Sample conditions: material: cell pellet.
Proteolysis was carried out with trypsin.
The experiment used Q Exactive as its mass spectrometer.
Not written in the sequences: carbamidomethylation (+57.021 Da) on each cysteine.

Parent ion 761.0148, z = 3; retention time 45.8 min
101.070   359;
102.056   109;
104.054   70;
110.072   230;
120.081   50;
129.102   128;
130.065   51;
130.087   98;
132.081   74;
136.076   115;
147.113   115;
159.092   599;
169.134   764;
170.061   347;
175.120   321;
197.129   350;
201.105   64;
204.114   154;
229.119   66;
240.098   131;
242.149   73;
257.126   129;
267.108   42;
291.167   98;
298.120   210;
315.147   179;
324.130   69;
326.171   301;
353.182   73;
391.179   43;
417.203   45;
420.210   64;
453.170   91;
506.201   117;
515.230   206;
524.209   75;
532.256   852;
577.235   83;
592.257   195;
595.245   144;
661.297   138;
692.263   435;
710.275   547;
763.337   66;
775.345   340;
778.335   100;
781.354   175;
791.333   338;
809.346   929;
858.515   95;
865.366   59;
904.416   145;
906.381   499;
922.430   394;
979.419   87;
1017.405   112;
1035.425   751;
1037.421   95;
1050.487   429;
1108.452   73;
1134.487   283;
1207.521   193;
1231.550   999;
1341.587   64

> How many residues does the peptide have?
19 amino acid residues.

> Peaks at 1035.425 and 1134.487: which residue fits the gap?
The spacing of 99.062 matches valine (V), whose residue mass is 99.068.

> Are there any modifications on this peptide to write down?
None.

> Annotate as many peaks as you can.
- y1 +R, 175.12
- y4 +PME, 532.26
- y5 +E, 661.30
- y6 +N, 775.35
- y7 +M, 906.38
- y8 +E, 1035.43
- y9 +V, 1134.49
- y10 +P, 1231.55
- b4, 524.21
- b5 +A, 595.25
- b6 +D, 710.28
- b7 +V, 809.35
- b8 +L, 922.43
- b9 +Q, 1050.49
- y4-NH3, 515.23
- y8-H2O, 1017.41
- y11-H2O, 1341.59
- b2-H2O, 240.10
- b4-H2O, 506.20
- b5-H2O, 577.24
- b6-H2O, 692.26
- b7-H2O, 791.33
- b8-H2O, 904.42
- a1, 102.06
- a7, 781.35
- PV-CO internal, 169.13
- PV internal, 197.13
- VE internal, 229.12
- LQ internal, 242.15
- EH internal, 267.11
- HAD internal, 324.13
- PVE internal, 326.17
- immonium Q, 101.07
- immonium M, 104.05
- immonium H, 110.07

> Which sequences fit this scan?
EQEHADVLQPVEMNEPMER
Probability correct: 0.99

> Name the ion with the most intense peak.
m/z 1231.550 is due to y10, that is, the last 10 residues (PVEMNEPMER), charge 1+.

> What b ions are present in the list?
b4, b5, b6, b7, b8 and b9.

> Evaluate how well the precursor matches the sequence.
With a calculated m/z of 761.0123, the error comes to +3.3 ppm.

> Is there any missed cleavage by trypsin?
None present.